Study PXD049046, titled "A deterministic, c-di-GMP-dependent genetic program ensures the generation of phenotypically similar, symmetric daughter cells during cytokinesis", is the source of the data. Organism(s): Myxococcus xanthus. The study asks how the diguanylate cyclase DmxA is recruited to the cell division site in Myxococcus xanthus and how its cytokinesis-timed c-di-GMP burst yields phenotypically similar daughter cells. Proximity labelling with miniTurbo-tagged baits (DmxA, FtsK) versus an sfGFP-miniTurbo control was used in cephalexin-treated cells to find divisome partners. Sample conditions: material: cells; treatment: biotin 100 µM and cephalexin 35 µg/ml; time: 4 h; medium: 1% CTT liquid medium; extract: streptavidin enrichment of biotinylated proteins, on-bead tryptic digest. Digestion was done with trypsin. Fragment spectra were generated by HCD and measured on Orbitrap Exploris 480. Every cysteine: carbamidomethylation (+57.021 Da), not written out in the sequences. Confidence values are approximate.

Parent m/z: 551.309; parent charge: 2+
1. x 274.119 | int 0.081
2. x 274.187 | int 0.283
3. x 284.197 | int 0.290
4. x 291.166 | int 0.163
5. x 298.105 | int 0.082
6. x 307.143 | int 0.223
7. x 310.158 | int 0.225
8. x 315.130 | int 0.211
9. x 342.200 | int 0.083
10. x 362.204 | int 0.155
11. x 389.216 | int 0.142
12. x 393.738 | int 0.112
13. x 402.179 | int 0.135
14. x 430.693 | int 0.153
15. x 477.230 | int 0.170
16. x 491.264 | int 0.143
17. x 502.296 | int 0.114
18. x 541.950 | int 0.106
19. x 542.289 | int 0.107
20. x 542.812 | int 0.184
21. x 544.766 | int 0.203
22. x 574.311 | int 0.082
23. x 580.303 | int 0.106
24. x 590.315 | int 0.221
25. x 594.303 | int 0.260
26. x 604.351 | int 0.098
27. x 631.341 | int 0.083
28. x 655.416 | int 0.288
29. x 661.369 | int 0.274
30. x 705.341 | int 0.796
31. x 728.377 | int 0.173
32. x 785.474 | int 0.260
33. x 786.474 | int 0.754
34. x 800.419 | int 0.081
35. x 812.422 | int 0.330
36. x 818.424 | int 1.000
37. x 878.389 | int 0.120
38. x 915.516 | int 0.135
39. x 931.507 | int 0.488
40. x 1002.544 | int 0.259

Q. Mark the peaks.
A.
b(3)	284.197
y(3)	291.166
int(ILD)	342.200
y(4)	362.204
y(5)	477.230
y(6)	590.315
y(7)	705.341
y(8)-H2O	800.419
y(8)	818.424
y(9)	931.507
y(10)	1002.544

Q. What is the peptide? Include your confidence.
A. VAILDIDASGK
Certainty: 99%
Not ruled out: none

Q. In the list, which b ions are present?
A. b3.

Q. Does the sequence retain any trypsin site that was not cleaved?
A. The peptide contains none.

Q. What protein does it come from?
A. 30S ribosomal protein S1 (BHS09_17520, A0AAE6KWN0), residues 591 to 601; number of other genes with the same peptide: 1.

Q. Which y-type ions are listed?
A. y3, y4, y5, y6, y7, y8, y9 and y10.